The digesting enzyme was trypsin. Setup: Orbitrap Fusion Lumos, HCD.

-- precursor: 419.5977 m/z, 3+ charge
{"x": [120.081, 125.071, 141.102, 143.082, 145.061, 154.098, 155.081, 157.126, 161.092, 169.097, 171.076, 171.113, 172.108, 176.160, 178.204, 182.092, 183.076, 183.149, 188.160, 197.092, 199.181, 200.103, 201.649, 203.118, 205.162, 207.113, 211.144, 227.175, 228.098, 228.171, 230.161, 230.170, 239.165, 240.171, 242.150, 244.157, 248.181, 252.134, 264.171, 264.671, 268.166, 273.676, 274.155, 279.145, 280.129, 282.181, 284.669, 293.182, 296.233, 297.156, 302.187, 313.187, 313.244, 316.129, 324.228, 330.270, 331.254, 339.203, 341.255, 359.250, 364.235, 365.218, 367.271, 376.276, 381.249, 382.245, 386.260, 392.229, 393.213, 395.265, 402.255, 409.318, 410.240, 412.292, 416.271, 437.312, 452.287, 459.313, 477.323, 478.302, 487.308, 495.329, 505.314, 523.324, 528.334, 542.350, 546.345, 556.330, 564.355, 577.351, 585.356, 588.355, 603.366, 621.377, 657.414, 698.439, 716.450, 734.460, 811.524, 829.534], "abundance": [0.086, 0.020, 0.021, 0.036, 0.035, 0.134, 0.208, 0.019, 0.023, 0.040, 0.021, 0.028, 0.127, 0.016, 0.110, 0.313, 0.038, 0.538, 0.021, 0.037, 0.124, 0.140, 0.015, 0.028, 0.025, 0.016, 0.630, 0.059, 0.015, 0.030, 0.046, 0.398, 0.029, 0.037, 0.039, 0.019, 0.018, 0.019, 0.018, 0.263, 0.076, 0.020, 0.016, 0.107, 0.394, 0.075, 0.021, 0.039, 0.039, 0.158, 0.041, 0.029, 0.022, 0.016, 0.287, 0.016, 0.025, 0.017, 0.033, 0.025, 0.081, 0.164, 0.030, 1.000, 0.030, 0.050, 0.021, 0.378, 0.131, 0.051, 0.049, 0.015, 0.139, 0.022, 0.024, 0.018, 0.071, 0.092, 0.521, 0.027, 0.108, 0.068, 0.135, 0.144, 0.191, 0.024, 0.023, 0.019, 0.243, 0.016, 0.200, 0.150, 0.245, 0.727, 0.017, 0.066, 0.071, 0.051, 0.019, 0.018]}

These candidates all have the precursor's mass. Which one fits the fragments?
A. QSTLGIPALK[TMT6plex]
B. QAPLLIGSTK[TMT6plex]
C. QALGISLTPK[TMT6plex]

B; QAPLLIGSTK[TMT6plex]. Ion types: b and y; matched: 1 for A, 10 for B and 3 for C.

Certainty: very high
Ion assignments:
376.276,y1+
477.323,y2+
239.165,y2++
564.355,y3+
621.377,y4+
734.460,y5+
200.103,b2+
297.156,b3+
410.240,b4+
523.324,b5+
359.250,y1-NH3+
459.313,y2-H2O+
230.161,y2-H2O++
546.345,y3-H2O+
273.676,y3-H2O++
603.366,y4-H2O+
302.187,y4-H2O++
716.450,y5-H2O+
829.534,y6-H2O+
182.092,b2-H2O+
183.076,b2-NH3+
279.145,b3-H2O+
280.129,b3-NH3+
392.229,b4-H2O+
393.213,b4-NH3+
505.314,b5-H2O+
172.108,a2+
382.245,a4+
495.329,a5+
141.102,int AP-CO
145.061,int GS
169.097,int AP
171.113,int IG
183.149,int PL-CO
199.181,int LL-CO
211.144,int PL
227.175,int LL
282.181,int APL
324.228,int PLL
395.265,int APLL
437.312,int PLLI
230.170,cleaved tag